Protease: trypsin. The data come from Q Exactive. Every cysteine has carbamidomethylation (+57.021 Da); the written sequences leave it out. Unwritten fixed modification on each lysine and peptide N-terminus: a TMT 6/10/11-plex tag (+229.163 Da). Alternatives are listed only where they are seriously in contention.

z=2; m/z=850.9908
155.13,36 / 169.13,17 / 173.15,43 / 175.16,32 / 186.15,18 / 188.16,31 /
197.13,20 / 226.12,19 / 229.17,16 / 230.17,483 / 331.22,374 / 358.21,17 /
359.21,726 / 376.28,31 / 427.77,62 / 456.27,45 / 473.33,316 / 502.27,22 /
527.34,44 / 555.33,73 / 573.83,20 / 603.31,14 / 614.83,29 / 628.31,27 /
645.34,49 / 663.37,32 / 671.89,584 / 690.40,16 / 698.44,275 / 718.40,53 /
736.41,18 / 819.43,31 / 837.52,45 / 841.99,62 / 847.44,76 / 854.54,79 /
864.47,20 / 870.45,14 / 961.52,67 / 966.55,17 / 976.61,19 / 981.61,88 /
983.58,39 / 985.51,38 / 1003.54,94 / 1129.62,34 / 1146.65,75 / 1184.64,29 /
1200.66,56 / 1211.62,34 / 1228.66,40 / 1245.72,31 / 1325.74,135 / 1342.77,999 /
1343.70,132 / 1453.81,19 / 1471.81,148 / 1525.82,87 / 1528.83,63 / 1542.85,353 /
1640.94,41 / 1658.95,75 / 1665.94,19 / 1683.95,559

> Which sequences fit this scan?
EPVYERPQPK
How sure: very high

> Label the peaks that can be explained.
int PV-CO (169.13) | int PV (197.13) | int PQ (226.12) | tag ion (230.17) | a1 (331.22) | b1 (359.21) | y1 (376.28) | y5²⁺ (427.77) | b2 (456.27) | y2 (473.33) | b6²⁺ (502.27) | a3 (527.34) | b3 (555.33) | y7²⁺ (573.83) | b8²⁺ (614.83) | int PVYER (645.34) | y9²⁺ (671.89) | a4 (690.40) | y4 (698.44) | b4 (718.40) | y5-NH3 (837.52) | prec-H2O²⁺ (841.99) | b5 (847.44) | y5 (854.54) | y6-NH3 (966.55) | y6 (983.58) | b6 (1003.54) | y7-NH3 (1129.62) | y7 (1146.65) | a8 (1200.66) | b8-NH3 (1211.62) | b8 (1228.66) | y8 (1245.72) | y9-NH3 (1325.74) | y9 (1342.77)